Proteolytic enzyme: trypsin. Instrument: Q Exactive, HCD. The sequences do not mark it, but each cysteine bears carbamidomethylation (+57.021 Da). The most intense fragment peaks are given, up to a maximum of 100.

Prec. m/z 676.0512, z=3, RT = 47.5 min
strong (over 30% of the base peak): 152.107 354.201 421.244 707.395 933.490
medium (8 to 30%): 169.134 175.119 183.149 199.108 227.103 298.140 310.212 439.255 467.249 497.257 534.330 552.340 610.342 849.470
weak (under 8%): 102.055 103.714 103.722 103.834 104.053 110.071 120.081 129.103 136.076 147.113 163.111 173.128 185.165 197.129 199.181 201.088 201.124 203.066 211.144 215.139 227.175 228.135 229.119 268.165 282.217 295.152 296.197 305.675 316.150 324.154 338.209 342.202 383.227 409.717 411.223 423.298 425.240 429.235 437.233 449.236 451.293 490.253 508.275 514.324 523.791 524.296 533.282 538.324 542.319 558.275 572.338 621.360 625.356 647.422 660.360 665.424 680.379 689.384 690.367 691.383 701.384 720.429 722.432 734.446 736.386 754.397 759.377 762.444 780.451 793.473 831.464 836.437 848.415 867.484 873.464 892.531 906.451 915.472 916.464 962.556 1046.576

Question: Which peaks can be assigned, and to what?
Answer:
- y1, 175.119
- y5, 497.257
- y6, 610.342
- y6^2, 305.675
- y7, 707.395
- y7^2, 354.201
- y8, 836.437
- y9, 933.490
- y9^2, 467.249
- y10, 1046.576
- y10^2, 523.791
- b3, 439.255
- b4, 552.340
- b5, 665.424
- b6, 780.451
- b7, 867.484
- y2-17, 295.152
- y7-17, 690.367
- y8-18^2, 409.717
- y9-18, 915.472
- y9-17, 916.464
- b3-18, 421.244
- b4-18, 534.330
- b6-18, 762.444
- b7-18, 849.470
- b7-18^2, 425.240
- b8-18, 962.556
- b9-18^2, 538.324
- a1, 102.055
- a2, 215.139
- internal SI-28, 173.128
- internal IP-28, 183.149
- internal PE-28, 199.108
- internal LI-28, 199.181
- internal SI, 201.124
- internal DS, 203.066
- internal IP, 211.144
- internal PE, 227.103
- internal LI, 227.175
- internal LGG, 228.135
- internal ID, 229.119
- internal PLG, 268.165
- internal LK(+68.03)-28, 282.217
- internal IDS-18, 298.140
- internal LK(+68.03), 310.212
- internal IDS, 316.150
- internal PEP, 324.154
- internal LID, 342.202
- internal LK(+68.03)L, 423.298
- internal LIDS, 429.235
- internal PLGGAH, 533.282
- immonium H, 110.071

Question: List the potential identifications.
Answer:
1. ELK(+68.03)LIDSIIPEPLGGAHR	very strong